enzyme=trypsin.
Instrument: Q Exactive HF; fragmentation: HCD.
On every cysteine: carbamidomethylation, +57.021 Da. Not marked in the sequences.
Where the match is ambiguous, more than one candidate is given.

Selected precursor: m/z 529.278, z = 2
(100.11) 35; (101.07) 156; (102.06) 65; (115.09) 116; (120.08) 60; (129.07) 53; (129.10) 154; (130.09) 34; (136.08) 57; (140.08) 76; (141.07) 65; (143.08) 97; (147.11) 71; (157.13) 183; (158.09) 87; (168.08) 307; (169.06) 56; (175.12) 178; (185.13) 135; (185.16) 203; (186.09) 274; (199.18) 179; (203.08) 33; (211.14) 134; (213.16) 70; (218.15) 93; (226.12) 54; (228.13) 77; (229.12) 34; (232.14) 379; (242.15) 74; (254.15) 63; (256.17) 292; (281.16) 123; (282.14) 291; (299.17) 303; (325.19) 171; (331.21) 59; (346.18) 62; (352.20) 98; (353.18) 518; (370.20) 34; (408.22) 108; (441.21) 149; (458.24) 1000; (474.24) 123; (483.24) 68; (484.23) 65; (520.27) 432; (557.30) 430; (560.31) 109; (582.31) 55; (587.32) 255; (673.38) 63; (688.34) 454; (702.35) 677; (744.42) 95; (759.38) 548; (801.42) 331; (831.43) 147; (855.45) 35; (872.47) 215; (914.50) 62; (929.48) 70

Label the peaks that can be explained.
ion	m/z
y1	175.12
y2	232.14
y4	458.24
y5	557.30
y6	688.34
y7	759.38
y8	872.47
y9	929.48
b2	186.09
b3	299.17
b4	370.20
y4-NH3	441.21
b2-H2O	168.08
b2-NH3	169.06
b3-H2O	281.16
b3-NH3	282.14
b4-H2O	352.20
b4-NH3	353.18
b5-H2O	483.24
b5-NH3	484.23
b6-H2O	582.31
a1	101.07
a2	158.09
precursor-H2O++	520.27
int. LA-CO	157.13
int. LA	185.13
int. AM	203.08
int. GLA	242.15
E immonium	102.06

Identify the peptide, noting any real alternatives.
QGLAMVPEGR
Assignment confidence: confident